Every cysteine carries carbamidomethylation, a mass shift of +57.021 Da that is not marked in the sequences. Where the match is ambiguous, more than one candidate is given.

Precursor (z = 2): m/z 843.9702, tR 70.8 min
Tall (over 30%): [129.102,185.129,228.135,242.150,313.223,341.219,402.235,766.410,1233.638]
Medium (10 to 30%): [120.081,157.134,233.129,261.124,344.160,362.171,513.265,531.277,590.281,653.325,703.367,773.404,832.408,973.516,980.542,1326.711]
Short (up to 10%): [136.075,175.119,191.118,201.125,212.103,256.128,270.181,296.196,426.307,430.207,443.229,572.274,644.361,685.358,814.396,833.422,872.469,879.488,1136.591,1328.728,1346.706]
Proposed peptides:
1. LAGVIPYTVELEPGTK (firm)
PTMs: none
Chemical formula: C78H127N17O24
Error: +1.1 ppm
Explained intensity: 77%
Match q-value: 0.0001
Measured neutral mass: 1685.926 Da
Fragment annotation: 129.102: y1-H2O, 136.075: immonium Y, 157.134: a2, 185.129: b2, 201.125: TV internal, 228.135: AGV internal, 233.129: PY-CO internal, 242.150: b3, 256.128: PGT internal, 261.124: PY internal, 270.181: GVI internal, 313.223: a4, 341.219: b4, 344.160: PYT-H2O internal, 362.171: PYT internal, 402.235: y4, 513.265: y5-H2O, 531.277: y5, 590.281: PYTVE internal, 644.361: y6, 703.367: PYTVEL internal, 773.404: y7, 872.469: y8, 973.516: y9, 1136.591: y10, 1233.638: y11

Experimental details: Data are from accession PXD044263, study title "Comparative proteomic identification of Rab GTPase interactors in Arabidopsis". Origin (species): Arabidopsis thaliana. Proteolytic enzyme: trypsin. Acquired on Q Exactive.